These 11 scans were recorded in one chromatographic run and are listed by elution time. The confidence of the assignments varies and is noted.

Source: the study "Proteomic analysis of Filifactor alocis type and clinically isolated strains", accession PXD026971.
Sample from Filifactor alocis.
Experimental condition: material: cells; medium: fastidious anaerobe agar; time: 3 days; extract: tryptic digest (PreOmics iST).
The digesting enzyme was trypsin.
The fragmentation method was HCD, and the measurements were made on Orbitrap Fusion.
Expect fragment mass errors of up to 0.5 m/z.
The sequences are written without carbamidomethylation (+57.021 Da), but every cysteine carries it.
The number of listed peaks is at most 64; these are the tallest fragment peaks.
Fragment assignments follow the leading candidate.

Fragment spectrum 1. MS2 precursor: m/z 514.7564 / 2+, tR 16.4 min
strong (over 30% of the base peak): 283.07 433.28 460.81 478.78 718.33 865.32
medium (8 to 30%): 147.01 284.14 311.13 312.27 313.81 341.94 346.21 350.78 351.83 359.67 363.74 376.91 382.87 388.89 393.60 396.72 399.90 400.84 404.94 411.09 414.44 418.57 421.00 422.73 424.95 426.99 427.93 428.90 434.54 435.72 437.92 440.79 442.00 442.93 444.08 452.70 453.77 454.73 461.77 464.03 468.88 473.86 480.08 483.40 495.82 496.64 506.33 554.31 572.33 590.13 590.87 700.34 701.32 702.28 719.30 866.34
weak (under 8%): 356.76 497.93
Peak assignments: 147.01 (y1), 283.07 (a2), 311.13 (b2), 346.21 (y3), 411.09 (a3), 421.00 (b3-H2O), 433.28 (y7++), 460.81 (y4), 590.13 (y5), 718.33 (y6), 719.30 (y6 13C), 865.32 (y7), 866.34 (y7 13C)
Ranking:
* YFQEDAKK - 95%

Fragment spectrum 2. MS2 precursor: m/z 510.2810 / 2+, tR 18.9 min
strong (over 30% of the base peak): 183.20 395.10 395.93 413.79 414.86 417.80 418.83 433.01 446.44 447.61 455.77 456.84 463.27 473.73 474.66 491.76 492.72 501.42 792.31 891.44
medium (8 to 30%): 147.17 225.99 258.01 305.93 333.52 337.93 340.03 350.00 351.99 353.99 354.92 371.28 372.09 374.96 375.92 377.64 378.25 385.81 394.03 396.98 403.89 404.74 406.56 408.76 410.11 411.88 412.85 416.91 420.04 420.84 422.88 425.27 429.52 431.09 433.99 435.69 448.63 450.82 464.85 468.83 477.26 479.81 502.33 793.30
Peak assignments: 147.17 (y1), 446.44 (y4 or b4), 501.42 (precursor-H2O++), 792.31 (y7), 793.30 (y7 13C), 891.44 (y8)
Ranking:
* KVSMQAVEK - 35%
* none of these - 65%

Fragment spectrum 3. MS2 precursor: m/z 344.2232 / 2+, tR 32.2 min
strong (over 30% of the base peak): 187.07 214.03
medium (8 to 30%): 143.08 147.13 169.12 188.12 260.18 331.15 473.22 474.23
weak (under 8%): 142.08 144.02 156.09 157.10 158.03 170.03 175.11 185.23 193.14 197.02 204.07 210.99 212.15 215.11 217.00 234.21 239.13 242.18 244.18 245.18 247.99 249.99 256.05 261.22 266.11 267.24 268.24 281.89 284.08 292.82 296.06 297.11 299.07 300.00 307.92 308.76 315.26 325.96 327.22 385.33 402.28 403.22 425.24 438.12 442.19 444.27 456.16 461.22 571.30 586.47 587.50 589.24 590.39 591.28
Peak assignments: 147.13 (y1), 187.07 (a2), 260.18 (y2), 331.15 (y3), 402.28 (y4), 403.22 (y4 13C), 473.22 (y5), 474.23 (y5 13C), 586.47 (y6)
Ranking:
* TIAAALK - 95%

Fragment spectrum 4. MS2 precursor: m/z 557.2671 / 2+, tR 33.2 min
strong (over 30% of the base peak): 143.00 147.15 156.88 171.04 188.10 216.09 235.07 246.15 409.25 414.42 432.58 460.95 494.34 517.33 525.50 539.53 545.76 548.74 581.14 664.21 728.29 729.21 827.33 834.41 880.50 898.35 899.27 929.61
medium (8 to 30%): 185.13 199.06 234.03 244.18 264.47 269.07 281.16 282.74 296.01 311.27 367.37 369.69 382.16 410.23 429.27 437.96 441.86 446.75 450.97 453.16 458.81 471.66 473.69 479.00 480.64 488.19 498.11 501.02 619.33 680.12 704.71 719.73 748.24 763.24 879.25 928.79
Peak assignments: 147.15 (y1), 188.10 (a2), 199.06 (b2-NH3), 216.09 (b2), 246.15 (y2), 269.07 (b3-H2O), 414.42 (y7++), 581.14 (y5), 728.29 (y6), 827.33 (y7), 898.35 (y8)
Ranking:
* NTAVM[+15.9949]YGDVK - 80%
* none of these - 20%

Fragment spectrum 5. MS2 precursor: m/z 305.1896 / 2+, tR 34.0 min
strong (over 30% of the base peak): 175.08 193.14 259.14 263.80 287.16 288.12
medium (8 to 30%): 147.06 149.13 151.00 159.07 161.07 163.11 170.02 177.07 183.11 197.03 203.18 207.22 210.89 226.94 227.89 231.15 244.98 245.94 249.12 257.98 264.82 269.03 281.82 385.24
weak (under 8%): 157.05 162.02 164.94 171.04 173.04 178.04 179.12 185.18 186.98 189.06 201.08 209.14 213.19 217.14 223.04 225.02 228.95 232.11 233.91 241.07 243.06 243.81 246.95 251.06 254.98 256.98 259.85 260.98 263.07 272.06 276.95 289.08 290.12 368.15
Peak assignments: -
Ranking: not identified

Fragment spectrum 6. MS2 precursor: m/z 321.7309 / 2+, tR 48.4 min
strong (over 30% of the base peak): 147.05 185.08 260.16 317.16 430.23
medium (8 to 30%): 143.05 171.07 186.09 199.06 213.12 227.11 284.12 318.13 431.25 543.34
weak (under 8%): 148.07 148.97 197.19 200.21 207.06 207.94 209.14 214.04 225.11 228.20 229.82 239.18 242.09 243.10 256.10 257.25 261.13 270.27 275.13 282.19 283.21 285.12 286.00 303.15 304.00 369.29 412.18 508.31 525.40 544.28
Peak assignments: -
Ranking: not identified

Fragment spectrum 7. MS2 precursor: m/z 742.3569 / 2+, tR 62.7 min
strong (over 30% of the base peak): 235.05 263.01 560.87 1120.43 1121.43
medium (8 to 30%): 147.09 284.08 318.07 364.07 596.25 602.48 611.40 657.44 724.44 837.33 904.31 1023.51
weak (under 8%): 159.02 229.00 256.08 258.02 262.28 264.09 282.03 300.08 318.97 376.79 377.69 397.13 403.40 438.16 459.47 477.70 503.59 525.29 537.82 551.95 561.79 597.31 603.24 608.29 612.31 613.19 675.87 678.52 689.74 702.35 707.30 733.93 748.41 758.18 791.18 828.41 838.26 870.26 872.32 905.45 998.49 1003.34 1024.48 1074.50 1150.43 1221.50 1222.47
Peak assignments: -
Ranking: unassigned

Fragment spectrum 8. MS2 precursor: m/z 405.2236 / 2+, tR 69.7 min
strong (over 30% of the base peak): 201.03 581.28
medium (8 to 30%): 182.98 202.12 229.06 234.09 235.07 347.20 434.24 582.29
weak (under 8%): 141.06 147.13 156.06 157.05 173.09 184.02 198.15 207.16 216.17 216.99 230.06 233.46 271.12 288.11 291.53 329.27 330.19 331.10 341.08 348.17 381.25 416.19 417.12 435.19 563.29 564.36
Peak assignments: 147.13 (y1), 201.03 (a2), 216.17 (y2-H2O), 229.06 (b2), 234.09 (y2), 330.19 (y3-NH3), 347.20 (y3), 417.12 (y4-NH3), 434.24 (y4), 563.29 (y5-H2O), 581.28 (y5), 582.29 (y5 13C)
Ranking:
* DLFSLSK - 95%

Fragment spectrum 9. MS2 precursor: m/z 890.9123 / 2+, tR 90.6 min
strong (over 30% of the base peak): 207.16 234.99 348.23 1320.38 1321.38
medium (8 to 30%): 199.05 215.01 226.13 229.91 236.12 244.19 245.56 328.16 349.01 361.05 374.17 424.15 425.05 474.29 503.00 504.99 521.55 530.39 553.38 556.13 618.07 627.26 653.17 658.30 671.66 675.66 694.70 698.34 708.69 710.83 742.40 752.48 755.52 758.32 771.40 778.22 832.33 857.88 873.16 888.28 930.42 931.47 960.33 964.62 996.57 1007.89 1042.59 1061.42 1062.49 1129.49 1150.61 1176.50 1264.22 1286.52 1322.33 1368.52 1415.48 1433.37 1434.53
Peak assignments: 207.16 (a2), 234.99 (b2), 348.23 (b3), 698.34 (y5), 960.33 (y7), 1061.42 (y8), 1062.49 (y8 13C), 1176.50 (y9), 1320.38 (y11), 1321.38 (y11 13C), 1415.48 (y12-H2O), 1433.37 (y12), 1434.53 (y12 13C)
Ranking:
* SFLLGSDTFDDCLYK - 85%
* none of these - 15%

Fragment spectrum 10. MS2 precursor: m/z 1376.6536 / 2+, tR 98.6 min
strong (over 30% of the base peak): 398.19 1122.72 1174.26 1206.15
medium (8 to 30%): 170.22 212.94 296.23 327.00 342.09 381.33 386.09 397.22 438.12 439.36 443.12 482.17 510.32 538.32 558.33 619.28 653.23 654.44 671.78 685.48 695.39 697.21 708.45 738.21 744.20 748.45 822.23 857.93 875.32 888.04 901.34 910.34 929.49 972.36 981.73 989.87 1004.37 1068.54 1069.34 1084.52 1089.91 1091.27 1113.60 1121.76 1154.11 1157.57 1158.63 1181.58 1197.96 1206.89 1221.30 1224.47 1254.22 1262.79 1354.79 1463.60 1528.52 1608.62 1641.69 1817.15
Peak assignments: -
Ranking: no peptide assigned

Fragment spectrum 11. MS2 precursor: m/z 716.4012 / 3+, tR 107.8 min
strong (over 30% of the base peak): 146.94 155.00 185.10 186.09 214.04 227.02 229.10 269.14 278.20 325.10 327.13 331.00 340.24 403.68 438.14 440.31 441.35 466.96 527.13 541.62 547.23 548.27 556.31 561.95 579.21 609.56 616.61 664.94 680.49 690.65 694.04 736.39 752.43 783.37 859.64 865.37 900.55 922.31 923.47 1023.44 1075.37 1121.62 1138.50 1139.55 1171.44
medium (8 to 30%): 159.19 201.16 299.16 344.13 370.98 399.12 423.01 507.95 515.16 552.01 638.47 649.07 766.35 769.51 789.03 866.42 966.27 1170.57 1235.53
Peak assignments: 146.94 (y1), 186.09 (a2), 214.04 (b2), 299.16 (a3), 327.13 (b3), 423.01 (y3), 440.31 (b4), 752.43 (y6), 766.35 (b7-NH3), 783.37 (b7), 865.37 (y7), 866.42 (y7 13C), 922.31 (y8), 923.47 (y8 13C), 1023.44 (y9), 1138.50 (y10), 1139.55 (y10 13C)
Ranking:
* NVLIVEDIIDTGLTIDYLK - 99%